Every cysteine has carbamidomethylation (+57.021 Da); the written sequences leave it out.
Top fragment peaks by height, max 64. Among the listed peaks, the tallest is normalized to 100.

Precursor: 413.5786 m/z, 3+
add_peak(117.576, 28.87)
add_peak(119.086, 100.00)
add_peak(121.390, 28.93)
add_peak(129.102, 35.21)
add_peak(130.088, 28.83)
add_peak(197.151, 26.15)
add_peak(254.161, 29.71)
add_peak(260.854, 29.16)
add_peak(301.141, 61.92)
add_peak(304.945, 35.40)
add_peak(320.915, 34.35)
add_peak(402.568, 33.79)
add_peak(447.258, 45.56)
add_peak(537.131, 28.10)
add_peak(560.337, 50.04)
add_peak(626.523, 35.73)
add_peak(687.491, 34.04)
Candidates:
- KGKDHLIVNSK, 90%
PTMs: none | Monoisotopic mass: 1237.7143 Da | Share of listed intensity explained: 28% | Cleavages seen: 3 of 10 | Protein: Oxidoreductase (BATR1942_16265, A0ABM5M227) | Measured neutral mass: 1237.714 Da | Residues the ladder does not order: K1-L6, V8-N9, S10-K11
Ions assigned:
add_peak(117.576, 28.87) "y2 2+"
add_peak(119.086, 100.00) "?"
add_peak(121.390, 28.93) "?"
add_peak(129.102, 35.21) "y1-H2O"
add_peak(130.088, 28.83) "y1-NH3"
add_peak(197.151, 26.15) "?"
add_peak(254.161, 29.71) "?"
add_peak(260.854, 29.16) "?"
add_peak(301.141, 61.92) "?"
add_peak(304.945, 35.40) "?"
add_peak(320.915, 34.35) "?"
add_peak(402.568, 33.79) "?"
add_peak(447.258, 45.56) "y4"
add_peak(537.131, 28.10) "?"
add_peak(560.337, 50.04) "y5"
add_peak(626.523, 35.73) "?"
add_peak(687.491, 34.04) "?"

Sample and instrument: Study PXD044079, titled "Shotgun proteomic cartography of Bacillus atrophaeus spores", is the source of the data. The sample originates from Bacillus atrophaeus ATCC 9372. The sample: strain: ATCC 9372; material: spores; extract: SDS-PAGE single band, trypsin digest. Enzyme: trypsin. MS used: Q Exactive HF.